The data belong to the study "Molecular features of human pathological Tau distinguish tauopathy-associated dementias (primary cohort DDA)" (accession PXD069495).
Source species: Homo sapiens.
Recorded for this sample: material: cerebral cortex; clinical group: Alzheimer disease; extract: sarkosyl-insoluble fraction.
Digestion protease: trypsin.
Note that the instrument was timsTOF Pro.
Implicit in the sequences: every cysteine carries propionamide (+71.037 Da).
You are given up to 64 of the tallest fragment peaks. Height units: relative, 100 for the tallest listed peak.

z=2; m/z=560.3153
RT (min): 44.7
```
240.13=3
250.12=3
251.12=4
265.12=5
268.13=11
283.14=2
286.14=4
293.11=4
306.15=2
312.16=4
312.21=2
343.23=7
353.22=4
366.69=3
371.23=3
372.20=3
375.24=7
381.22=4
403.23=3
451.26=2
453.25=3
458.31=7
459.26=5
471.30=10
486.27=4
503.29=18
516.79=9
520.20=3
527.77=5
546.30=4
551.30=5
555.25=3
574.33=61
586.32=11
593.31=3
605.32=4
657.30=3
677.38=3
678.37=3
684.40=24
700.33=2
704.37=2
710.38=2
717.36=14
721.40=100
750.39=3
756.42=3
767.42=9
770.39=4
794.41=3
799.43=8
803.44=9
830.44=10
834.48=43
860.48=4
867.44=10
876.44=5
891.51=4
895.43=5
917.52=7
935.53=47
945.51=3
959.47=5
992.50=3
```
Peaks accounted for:
y3 375.24
y4 503.29
y5 574.33
y6 721.40
y7 834.48
y8 935.53
y9++ 516.79
b3 286.14
b5 546.30
b9 945.51
y4-NH3 486.27
y6-NH3 704.37
y8-H2O 917.52
y8-H2O++ 459.26
b3-H2O 268.13
b4-H2O 381.22
parent-H2O++ 551.30
Match: SPTLFAQTVR (99%)
Modifications: none
Formula: C50H82N14O15
Error: +6.8 ppm
Explained intensity: 58%
Bonds covered: 8 of 9
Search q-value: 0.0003
Protein match: Ubiquitin conjugation factor E4 A (UBE4A, Q14139)
Measured neutral mass: 1118.616 Da